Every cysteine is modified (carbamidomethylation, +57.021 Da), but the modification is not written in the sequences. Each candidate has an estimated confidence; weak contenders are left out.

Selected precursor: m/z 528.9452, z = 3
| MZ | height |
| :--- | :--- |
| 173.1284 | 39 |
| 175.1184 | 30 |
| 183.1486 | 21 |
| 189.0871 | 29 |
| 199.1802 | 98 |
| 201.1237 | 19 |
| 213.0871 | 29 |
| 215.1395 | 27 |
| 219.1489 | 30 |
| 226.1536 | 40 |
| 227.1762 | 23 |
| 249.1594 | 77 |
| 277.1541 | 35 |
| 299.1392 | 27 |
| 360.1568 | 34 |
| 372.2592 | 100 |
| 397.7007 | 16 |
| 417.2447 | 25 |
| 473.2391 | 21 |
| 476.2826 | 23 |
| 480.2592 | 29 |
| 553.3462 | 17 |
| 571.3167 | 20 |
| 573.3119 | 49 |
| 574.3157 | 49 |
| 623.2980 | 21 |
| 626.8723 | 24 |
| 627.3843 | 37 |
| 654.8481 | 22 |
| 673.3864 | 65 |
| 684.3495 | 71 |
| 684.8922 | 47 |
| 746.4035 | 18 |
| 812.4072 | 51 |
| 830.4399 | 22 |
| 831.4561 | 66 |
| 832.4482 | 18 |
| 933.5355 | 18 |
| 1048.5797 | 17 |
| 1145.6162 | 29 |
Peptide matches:
- IYYPDFIVSDPKK	almost certain, 99%
Mods: none | Monoisotopic mass: 1583.8235 Da | Intensity explained: 35% | Bond coverage: 6 of 12 | Source protein: DNA ligase (Lig3, G3GTU1) | Protein positions: 767-779 | Precursor neutral mass: 1583.814 Da
Identified fragments: 372.26 [y3]; 574.32 [y5]; 673.39 [y6]; 933.54 [y8]; 1145.62 [y10]; 573.31 [y10^2+]; 654.85 [y11^2+]; 277.15 [b2]; 249.16 [a2]; 360.16 [internal-PDF]; 473.24 [internal-PDFI]

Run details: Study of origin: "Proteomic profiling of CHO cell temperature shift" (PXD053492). The biological material was derived from Cricetulus griseus. For digestion, trypsin was used. Instrument and fragmentation method: Orbitrap Eclipse, HCD.